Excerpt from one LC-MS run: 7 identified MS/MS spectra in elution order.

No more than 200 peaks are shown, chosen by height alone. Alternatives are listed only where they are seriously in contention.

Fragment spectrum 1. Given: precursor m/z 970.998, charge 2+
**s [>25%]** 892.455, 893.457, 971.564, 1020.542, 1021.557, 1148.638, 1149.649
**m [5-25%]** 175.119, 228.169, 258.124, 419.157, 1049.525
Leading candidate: AWSYGEVKKPETINYR
ID confidence: 0.90
Intensity explained: 68% | Neutral mass: 1939.981 Da | Order not fixed by the main ion series: A1-W2, S3-V7, P10-Y15
Ion assignments: 175.119 (y1), 228.169 (int VK), 258.124 (b2), 892.455 (y7), 893.457 (y7 iso1), 1020.542 (y8), 1049.525 (b9), 1148.638 (y9), 1149.649 (y9 iso1)

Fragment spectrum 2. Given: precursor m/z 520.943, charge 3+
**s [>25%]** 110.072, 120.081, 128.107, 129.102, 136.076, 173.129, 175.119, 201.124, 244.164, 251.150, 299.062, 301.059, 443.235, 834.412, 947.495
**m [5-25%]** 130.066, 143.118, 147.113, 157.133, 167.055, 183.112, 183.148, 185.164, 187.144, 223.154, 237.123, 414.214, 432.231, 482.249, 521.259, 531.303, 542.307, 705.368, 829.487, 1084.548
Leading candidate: VTYLHIEYVGPNR
ID confidence: 0.99
Intensity explained: 58% | Neutral mass: 1559.807 Da | Order not fixed by the main ion series: V1-T2, Y3-L4, G10-N12
Ion assignments: 110.072 (immonium H), 136.076 (immonium Y), 173.129 (a2), 175.119 (y1), 183.112 (b2-H2O), 201.124 (b2), 223.154 (int LH-CO), 251.150 (int LH), 414.214 (int YLH), 443.235 (y4), 542.307 (y5), 705.368 (y6), 834.412 (y7), 947.495 (y8), 1084.548 (y9)

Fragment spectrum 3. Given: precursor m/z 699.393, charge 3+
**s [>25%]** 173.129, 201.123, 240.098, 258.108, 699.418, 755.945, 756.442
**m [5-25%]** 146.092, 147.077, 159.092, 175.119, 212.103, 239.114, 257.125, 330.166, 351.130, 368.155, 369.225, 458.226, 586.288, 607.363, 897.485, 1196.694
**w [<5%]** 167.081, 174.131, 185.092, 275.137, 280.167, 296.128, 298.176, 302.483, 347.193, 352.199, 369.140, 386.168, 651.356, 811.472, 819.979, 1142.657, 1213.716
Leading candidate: SIEQQPSLPPVLRPANPPR
ID confidence: 0.90
Intensity explained: 79% | Neutral mass: 2095.157 Da | Order not fixed by the main ion series: S1-I2, P6-L8, P9-R13, P14-N16
Ion assignments: 167.081 (int PS-H2O), 173.129 (a2), 174.131 (a2 iso1), 175.119 (y1), 185.092 (int PS), 201.123 (b2), 212.103 (int NP), 240.098 (int EQ-H2O), 257.125 (int QQ), 258.108 (int EQ), 280.167 (int PSL-H2O), 298.176 (int PSL), 330.166 (b3), 352.199 (y3-NH3), 368.155 (int EQQ-H2O), 369.225 (y3), 386.168 (int EQQ), 458.226 (b4), 586.288 (b5), 607.363 (y11 2+), 651.356 (y6), 755.945 (y14 2+), 756.442 (y14 2+ iso1), 811.472 (y15-NH3 2+), 819.979 (y15 2+), 1196.694 (y11-NH3), 1213.716 (y11)

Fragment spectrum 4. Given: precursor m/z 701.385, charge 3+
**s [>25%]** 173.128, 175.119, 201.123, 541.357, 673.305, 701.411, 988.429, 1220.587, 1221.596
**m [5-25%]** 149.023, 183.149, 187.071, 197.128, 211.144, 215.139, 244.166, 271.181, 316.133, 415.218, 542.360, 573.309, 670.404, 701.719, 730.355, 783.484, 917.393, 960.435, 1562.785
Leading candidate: LSSQLDRYQEVIEPLRR
ID confidence: 0.90
Intensity explained: 54% | Neutral mass: 2101.133 Da | Order not fixed by the main ion series: L1-S2, S3-E10, P14-R16
Ion assignments: 173.128 (a2), 175.119 (y1), 183.149 (int PL-CO), 201.123 (b2), 211.144 (int PL), 271.181 (y4 2+), 541.357 (y4), 542.360 (y4 iso1), 670.404 (y5), 783.484 (y6), 1220.587 (b10), 1221.596 (b10 iso1)

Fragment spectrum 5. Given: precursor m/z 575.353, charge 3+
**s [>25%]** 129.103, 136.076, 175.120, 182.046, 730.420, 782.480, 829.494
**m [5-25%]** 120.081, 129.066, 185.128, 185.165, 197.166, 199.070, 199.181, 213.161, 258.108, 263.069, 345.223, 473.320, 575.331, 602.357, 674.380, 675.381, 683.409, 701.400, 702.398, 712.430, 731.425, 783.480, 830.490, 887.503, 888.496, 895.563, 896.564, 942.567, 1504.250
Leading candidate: KLLAAADVIVQEGLRK
ID confidence: 0.90
Intensity explained: 54% | Neutral mass: 1723.037 Da | Order not fixed by the main ion series: K1-D7, G13-K16
Ion assignments: 129.103 (y1-H2O), 258.108 (int AAD), 473.320 (y4), 602.357 (y5), 683.409 (b7), 730.420 (y6), 731.425 (y6 iso1), 782.480 (b8), 783.480 (b8 iso1), 829.494 (y7), 830.490 (y7 iso1), 895.563 (b9), 896.564 (b9 iso1), 942.567 (y8)

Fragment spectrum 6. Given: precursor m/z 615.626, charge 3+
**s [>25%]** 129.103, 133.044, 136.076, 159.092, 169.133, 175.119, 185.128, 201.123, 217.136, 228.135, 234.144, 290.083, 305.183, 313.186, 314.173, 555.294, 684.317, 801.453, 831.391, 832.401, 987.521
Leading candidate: ELALQVC(+57.02)EAFESYASK
ID confidence: 0.90
Intensity explained: 54% | Neutral mass: 1843.856 Da | Order not fixed by the main ion series: E1-A3, L4-A9, E11-Y13, S15-K16
Ion assignments: 129.103 (y1-H2O), 133.044 (immonium C(cam)), 136.076 (immonium Y), 234.144 (y2), 305.183 (y3), 313.186 (int ALQ), 314.173 (b3), 684.317 (y6), 831.391 (y7), 832.401 (y7 iso1)

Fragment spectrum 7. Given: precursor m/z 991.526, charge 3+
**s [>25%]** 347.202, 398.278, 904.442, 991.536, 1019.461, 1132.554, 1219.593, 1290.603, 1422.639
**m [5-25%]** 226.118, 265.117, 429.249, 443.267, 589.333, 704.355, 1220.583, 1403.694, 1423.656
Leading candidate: KVAVPFGVTDLAQTAALASLDAEDELATR
ID confidence: 0.90
Intensity explained: 61% | Neutral mass: 2971.556 Da | Order not fixed by the main ion series: K1-V4, P5-A16, A22-E23, E25-L26, A27-R29
Ion assignments: 347.202 (y3), 398.278 (b4), 443.267 (y4-NH3), 589.333 (y5), 704.355 (y6), 904.442 (y8), 1019.461 (y9), 1132.554 (y10), 1219.593 (y11), 1290.603 (y12), 1403.694 (y13)

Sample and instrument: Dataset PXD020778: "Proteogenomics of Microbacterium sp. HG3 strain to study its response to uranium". This one is from Microbacterium sp. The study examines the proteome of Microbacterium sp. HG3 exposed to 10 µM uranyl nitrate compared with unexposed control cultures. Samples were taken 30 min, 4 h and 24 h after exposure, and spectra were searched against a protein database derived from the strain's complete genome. The digest was prepared with trypsin. Analysis was carried out on Q Exactive HF.